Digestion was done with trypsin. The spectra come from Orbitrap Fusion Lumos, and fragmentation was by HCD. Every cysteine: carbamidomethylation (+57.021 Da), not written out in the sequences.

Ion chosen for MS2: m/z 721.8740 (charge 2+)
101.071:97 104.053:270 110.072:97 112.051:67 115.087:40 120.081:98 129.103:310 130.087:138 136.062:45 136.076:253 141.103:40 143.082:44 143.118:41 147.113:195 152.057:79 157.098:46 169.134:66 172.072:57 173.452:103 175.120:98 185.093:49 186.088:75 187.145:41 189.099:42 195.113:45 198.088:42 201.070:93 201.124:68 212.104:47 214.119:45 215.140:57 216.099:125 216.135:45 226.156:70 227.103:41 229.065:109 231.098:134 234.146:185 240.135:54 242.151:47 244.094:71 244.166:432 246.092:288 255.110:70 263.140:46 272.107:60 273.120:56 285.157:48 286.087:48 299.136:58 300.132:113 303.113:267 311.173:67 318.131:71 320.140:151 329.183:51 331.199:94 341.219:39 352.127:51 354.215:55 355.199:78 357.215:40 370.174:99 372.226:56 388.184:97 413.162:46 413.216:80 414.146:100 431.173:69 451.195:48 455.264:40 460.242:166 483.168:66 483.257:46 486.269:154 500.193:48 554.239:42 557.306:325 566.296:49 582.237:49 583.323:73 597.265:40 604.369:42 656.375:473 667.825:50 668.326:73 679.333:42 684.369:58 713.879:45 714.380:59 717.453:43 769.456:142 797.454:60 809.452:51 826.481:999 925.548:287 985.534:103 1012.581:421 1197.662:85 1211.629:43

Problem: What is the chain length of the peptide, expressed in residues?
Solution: Its length is 14 residues.

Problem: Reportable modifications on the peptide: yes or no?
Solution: No.

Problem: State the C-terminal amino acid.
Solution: Residue: lysine (K).

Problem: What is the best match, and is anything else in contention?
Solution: MNGQSVGIVANQPK - 0.99

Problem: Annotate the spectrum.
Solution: 101.071 Q immonium, 104.053 M immonium, 129.103 y1-H2O, 130.087 y1-NH3, 147.113 y1, 157.098 internal VG, 172.072 internal NG, 186.088 internal GQ, 198.088 internal QS-H2O, 216.099 internal QS, 226.156 y2-H2O, 229.065 b2-NH3, 244.166 y2, 246.092 b2, 255.110 internal GQS-H2O, 273.120 internal GQS, 285.157 internal VAN, 286.087 b3-NH3, 300.132 internal NGQ, 303.113 b3, 341.219 internal GIVA, 354.215 y3-H2O, 355.199 y3-NH3, 357.215 internal SVGI, 372.226 y3, 413.162 b4-H2O, 413.216 internal VANQ, 414.146 b4-NH3, 431.173 b4, 486.269 y4, 500.193 b5-H2O, 557.306 y5, 656.375 y6, 769.456 y7, 809.452 y8-NH3, 826.481 y8, 925.548 y9, 1012.581 y10, 1197.662 y12